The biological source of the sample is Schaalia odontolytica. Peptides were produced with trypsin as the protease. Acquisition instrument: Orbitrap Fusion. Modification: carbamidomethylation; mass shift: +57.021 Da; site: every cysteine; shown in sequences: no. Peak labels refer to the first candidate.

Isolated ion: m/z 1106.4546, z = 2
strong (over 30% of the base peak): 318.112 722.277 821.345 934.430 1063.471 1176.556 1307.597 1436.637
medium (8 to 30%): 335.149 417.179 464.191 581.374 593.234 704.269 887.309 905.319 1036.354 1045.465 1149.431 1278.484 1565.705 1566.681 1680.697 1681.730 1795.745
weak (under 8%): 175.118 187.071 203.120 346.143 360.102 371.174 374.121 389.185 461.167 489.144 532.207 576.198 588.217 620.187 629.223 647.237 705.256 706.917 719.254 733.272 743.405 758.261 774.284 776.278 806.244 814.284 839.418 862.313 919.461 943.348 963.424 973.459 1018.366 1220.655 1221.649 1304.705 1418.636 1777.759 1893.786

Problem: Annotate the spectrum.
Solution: [(175.118, "y1 +R"), (335.149, "y2 +C"), (464.191, "y3 +E"), (593.234, "y4 +E"), (722.277, "y5 +E"), (821.345, "y6 +V"), (934.430, "y7 +L"), (1063.471, "y8 +E"), (1176.556, "y9 +L"), (1307.597, "y10 +M"), (1436.637, "y11 +E"), (1680.697, "y13 +DE"), (1795.745, "y14 +D"), (187.071, "b2 +AD"), (318.112, "b3 +M"), (417.179, "b4 +V"), (532.207, "b5 +D"), (647.237, "b6 +D"), (776.278, "b7 +E"), (905.319, "b8 +E"), (1036.354, "b9 +M"), (1278.484, "b11 +LE"), (704.269, "y5-18"), (705.256, "y5-17"), (1045.465, "y8-18"), (1418.636, "y11-18"), (629.223, "b6-18"), (758.261, "b7-18"), (887.309, "b8-18"), (389.185, "a4"), (346.143, "int DMV"), (360.102, "int DDE"), (374.121, "int DEE"), (461.167, "int DMVD"), (489.144, "int DDEE")]

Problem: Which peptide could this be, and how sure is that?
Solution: ADMVDDEEMLELVEEECR, probability 99%

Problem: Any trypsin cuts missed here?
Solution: The peptide contains none.